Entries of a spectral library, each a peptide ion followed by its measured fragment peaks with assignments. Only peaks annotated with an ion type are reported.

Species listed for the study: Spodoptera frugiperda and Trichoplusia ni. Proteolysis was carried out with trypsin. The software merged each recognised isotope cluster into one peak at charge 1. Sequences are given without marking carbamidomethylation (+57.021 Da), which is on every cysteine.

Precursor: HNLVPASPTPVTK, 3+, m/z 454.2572
129.102 24 y1-H2O
130.087 11 y1-NH3
147.113 19 y1
169.098 6 internal-PA
169.134 30 internal-VP-CO
185.092 6 internal-SP
197.127 11 internal-VP
199.108 9 internal-PT
201.123 7 internal-VT
228.134 7 internal-NL
248.160 12 y2
252.109 31 b2
280.167 7 internal-TPV-H2O
298.179 8 internal-TPV
347.183 29 b3-H2O
365.193 57 b3
444.282 67 y4
464.261 100 b4
624.370 8 y6-H2O
632.353 26 b6
642.384 27 y6
729.422 9 y7
Posterior probability: 99%